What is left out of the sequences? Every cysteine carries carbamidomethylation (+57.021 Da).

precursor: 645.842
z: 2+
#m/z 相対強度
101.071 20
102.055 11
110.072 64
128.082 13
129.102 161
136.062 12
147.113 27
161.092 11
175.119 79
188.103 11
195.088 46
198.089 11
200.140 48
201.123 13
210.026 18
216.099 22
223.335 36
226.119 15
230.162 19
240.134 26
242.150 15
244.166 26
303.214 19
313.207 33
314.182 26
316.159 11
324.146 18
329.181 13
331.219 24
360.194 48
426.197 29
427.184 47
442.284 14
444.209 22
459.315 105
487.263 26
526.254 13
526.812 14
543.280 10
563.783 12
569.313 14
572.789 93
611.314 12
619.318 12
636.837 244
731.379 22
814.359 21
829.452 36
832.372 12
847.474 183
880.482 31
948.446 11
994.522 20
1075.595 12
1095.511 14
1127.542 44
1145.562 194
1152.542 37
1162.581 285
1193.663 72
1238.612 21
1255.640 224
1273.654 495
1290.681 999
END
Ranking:
- QSLDVSSDRRK (0.99)
Monoisotopic mass: 1289.6688 Da | Cleavages seen: 7 of 10 | Observed mass: 1289.669 Da
Fragment ions: 101.071 is a1, 129.102 is y1-H2O, 147.113 is y1, 188.103 is a2, 198.089 is b2-H2O, 216.099 is b2, 303.214 is y2, 329.181 is b3, 426.197 is b4-H2O, 427.184 is b4-NH3, 442.284 is y3-NH3, 444.209 is b4, 459.315 is y3, 526.254 is b5-NH3, 543.280 is b5, 563.783 is b10-H2O++, 572.789 is b10++, 636.837 is parent-H2O++, 731.379 is y6-NH3, 814.359 is b8-H2O, 832.372 is b8, 847.474 is y7, 1075.595 is y9, 1127.542 is b10-NH3, 1290.681 is parent

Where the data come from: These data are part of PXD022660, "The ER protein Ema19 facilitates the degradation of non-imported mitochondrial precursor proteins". The study's record names Chlamydomonas reinhardtii and Saccharomyces cerevisiae. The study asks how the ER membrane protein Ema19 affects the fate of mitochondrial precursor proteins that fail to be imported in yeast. Experimental condition: material: cell lysate; medium: full medium with 2% glucose; extract: GFP-Trap co-immunoprecipitation, on-bead tryptic digest. Digestion was done with trypsin. Spectra from Q Exactive HF. These are deconvoluted peaks, so an ion of higher charge, the precursor included, can appear at its 1+ m/z.